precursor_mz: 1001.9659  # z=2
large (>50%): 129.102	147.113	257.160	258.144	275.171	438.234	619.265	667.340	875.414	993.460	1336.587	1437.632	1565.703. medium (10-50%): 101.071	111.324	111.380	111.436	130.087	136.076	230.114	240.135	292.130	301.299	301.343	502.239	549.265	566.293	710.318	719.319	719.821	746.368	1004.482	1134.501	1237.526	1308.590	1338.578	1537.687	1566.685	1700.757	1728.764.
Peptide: MMERVVEQMCVTQYQK (confidence 0.99)
Elemental formula: C83H139N23O26S4; Monoisotopic mass: 2001.9144 Da; Backbone bonds with an ion: 10 of 15; Residues whose order the peaks leave open: M1-V6
Ion assignments: [(147.113, "y1"), (275.171, "y2"), (438.234, "y3"), (566.293, "y4"), (667.340, "y5"), (746.368, "b6"), (875.414, "b7"), (502.239, "b8²⁺"), (1134.501, "b9"), (1237.526, "b10"), (619.265, "b10²⁺"), (1336.587, "b11"), (1437.632, "b12"), (719.319, "b12²⁺"), (1565.703, "b13"), (1728.764, "b14"), (129.102, "y1-H2O"), (130.087, "y1-NH3"), (257.160, "y2-H2O"), (258.144, "y2-NH3"), (549.265, "y4-NH3"), (710.318, "b12-H2O²⁺"), (1308.590, "a11"), (1700.757, "a14"), (993.460, "precursor-NH3²⁺"), (230.114, "int TQ"), (292.130, "int QY"), (101.071, "imm Q"), (136.076, "imm Y"), (719.821, "b12²⁺ M+1")]

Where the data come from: The analysed material came from Mus musculus. Conditions of this sample: strain: C57BL/10J; extract: SDS lysate, MED FASP LysC and trypsin digest. Digested with trypsin. Instrument and fragmentation method: Q Exactive HF, HCD.